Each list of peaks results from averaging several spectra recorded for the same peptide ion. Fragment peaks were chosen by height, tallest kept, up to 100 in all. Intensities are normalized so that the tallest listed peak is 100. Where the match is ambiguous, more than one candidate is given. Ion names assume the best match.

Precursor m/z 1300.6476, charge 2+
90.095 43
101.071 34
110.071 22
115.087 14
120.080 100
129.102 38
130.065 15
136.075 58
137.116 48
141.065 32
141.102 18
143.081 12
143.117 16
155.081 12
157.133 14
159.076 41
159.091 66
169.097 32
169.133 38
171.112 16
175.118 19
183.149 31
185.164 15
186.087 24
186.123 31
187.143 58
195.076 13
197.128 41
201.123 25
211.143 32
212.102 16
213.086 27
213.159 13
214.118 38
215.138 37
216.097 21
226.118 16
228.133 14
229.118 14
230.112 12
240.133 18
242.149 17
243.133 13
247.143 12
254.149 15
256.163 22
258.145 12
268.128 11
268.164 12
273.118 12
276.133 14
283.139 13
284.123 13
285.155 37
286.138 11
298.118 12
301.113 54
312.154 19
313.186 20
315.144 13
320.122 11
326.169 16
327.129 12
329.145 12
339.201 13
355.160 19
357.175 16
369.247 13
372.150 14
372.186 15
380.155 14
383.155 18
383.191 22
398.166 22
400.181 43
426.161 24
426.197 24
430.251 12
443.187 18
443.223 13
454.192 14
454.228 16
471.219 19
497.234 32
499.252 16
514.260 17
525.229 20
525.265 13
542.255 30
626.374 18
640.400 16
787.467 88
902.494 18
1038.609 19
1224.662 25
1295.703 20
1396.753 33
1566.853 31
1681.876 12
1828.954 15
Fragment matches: 143.081: b2 +AA | 329.145: b4 +N[+0.9840]A | 443.187: b5 +N | 542.255: b6 +V | 159.076: y1-NH3 | 426.161: b5-NH3 | 525.229: b6-NH3 | 115.087: a2 | 230.112: a3 | 514.260: a6 | 120.080: imm. F
Leading candidate: AAN[+0.9840]ANVVFFDGITAGEK[+0.9840]DFSALIAR[+0.9840], 60%

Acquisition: The biological material was derived from Escherichia coli. Peptides were fragmented with HCD.